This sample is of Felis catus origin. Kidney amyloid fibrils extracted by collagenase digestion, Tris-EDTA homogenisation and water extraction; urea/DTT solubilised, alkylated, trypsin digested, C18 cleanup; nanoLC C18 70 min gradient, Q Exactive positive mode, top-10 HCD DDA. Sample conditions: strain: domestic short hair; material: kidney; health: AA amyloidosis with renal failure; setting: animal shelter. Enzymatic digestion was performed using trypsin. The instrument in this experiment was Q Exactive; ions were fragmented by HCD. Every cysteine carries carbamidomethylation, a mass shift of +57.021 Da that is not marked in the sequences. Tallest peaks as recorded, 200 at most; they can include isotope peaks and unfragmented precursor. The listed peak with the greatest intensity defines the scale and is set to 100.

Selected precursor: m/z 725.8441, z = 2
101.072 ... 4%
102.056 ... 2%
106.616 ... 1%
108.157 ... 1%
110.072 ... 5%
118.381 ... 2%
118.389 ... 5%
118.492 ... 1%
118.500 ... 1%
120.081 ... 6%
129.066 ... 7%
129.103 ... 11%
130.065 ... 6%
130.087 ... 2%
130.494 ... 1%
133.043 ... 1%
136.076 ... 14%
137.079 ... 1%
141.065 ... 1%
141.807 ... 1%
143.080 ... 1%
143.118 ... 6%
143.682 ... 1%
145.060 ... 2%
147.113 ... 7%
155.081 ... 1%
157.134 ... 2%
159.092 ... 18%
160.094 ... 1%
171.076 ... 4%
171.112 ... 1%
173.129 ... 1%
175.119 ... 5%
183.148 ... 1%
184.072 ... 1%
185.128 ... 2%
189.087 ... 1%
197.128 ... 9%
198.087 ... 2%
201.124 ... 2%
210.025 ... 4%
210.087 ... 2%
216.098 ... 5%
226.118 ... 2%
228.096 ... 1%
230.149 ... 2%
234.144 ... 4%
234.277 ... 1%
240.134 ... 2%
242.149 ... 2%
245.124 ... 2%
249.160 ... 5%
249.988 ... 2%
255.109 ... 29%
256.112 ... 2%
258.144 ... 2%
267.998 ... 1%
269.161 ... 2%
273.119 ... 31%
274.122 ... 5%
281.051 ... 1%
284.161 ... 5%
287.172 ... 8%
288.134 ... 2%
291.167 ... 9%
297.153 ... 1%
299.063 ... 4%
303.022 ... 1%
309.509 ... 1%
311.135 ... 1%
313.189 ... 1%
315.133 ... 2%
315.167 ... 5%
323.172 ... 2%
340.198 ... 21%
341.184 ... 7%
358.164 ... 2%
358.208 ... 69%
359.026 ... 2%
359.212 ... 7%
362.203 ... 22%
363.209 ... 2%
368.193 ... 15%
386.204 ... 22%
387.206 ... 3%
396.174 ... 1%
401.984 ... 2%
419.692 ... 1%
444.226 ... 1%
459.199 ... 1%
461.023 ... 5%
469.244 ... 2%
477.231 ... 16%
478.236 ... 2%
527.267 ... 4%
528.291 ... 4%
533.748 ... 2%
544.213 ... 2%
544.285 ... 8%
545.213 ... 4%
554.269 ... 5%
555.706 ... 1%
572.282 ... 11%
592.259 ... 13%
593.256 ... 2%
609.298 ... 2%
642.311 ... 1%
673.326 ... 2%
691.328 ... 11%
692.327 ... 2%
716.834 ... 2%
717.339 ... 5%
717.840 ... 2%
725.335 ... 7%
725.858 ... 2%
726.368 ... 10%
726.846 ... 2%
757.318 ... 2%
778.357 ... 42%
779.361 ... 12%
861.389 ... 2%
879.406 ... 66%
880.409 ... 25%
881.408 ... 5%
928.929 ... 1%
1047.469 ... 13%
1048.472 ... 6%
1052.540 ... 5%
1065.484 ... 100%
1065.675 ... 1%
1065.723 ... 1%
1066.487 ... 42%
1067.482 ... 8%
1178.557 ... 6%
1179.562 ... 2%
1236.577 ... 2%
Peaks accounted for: y1 147.113, y2 234.144, y3 291.167, y4 362.203, y5 477.231, y6 592.259, y7 691.328, y8 778.357, y9 879.406, y10 1065.484, y11 1178.557, b2 129.066, b3 216.098, b4 273.119, b5 386.204, b6 572.282, b7 673.326, y1-H2O 129.103, y1-NH3 130.087, y9-H2O 861.389, y10-H2O 1047.469, y12-H2O++ 609.298, b3-H2O 198.087, b4-H2O 255.109, b5-H2O 368.193, b6-H2O 554.269, a2 101.072, a4 245.124, a5 358.208, a6 544.285, p-H2O++ 716.834, p-NH3++ 717.339, int GI-CO 143.118, int GS 145.060, int TS-H2O 171.076, int GI 171.112, int TS 189.087, int SGI-H2O 240.134, int SGI 258.144, int WT 288.134, int GSGI 315.167, int SGIW 444.226, imm. W 159.092, imm. W isotope 160.094, b4-H2O isotope 256.112, b4 isotope 274.122, a5 isotope 359.212, y4 isotope 363.209, b5 isotope 387.206, y5 isotope 478.236, y7 isotope 692.327, p-NH3++ isotope 717.840, y8 isotope 779.361, y9 isotope 880.409, y9 2nd isotope 881.408, y10-H2O isotope 1048.472, y10 isotope 1066.487, y10 2nd isotope 1067.482, y11 isotope 1179.562
Peptide call: AGSGIWTSVDDAGSK
Assignment confidence: secure
Runners-up: -
PTMs: none; Elemental formula: C61H95N17O24; Calculated monoisotopic mass: 1449.6736 Da; Precursor mass error: +0.0 ppm; Intensity explained: 76%; Bond coverage: 13 of 14; Specificity: one end was not made by the enzyme